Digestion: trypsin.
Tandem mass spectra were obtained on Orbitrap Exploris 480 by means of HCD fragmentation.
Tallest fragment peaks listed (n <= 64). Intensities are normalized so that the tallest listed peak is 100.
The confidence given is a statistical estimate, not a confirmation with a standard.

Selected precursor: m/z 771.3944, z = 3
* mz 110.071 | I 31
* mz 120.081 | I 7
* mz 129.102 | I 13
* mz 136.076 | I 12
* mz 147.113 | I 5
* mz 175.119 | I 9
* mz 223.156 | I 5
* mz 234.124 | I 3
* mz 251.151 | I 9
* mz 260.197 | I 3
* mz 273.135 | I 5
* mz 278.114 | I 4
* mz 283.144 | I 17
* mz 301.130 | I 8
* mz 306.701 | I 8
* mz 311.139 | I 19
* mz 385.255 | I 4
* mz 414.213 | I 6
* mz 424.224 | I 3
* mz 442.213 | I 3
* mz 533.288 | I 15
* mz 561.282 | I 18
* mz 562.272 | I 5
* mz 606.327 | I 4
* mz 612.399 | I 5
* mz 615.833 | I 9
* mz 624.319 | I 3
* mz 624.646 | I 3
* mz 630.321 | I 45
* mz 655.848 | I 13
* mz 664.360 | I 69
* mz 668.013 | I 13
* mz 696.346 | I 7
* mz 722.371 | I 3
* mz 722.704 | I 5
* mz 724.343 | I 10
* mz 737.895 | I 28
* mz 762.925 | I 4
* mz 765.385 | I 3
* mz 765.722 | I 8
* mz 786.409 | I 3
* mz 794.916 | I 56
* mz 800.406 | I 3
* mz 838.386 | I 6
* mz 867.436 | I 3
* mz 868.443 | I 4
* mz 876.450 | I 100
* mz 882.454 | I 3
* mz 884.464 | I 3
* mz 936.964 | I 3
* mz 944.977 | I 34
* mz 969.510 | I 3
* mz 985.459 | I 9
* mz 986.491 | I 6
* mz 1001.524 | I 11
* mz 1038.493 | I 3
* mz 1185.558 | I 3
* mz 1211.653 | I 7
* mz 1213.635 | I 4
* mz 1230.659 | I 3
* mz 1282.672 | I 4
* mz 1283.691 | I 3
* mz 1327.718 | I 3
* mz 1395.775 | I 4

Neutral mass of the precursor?
Subtract 1.00728 from the m/z and multiply the result by 3: 2311.161 Da.

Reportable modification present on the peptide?
Modifications to report: none.

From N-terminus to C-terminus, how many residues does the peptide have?
19 residues.

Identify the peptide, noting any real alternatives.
{"FYLHYNFPPFSTGEARPLR": "99%"}

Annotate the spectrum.
imm(H) 110.071 | imm(F) 120.081 | imm(Y) 136.076 | y1 175.119 | LH-CO internal 223.156 | LH internal 251.151 | HY-CO internal 273.135 | YN internal 278.114 | a2 283.144 | HY internal 301.130 | y5^2+ 306.701 | b2 311.139 | y3 385.255 | YLH internal 414.213 | b3 424.224 | a4 533.288 | b4 561.282 | y5 612.399 | y11^2+ 615.833 | y16^3+ 630.321 | y12-NH3^2+ 655.848 | y12^2+ 664.360 | y17^3+ 668.013 | a5 696.346 | y18^3+ 722.371 | y18^3+ isotope 722.704 | b5 724.343 | y13^2+ 737.895 | prec-H2O^3+ 765.385 | prec-NH3^3+ 765.722 | y14-NH3^2+ 786.409 | y14^2+ 794.916 | b6 838.386 | y15-H2O^2+ 867.436 | y15^2+ 876.450 | y16^2+ 944.977 | y9-NH3 969.510 | b7 985.459 | y17^2+ 1001.524 | y11-NH3 1213.635 | y11 1230.659 | y12 1327.718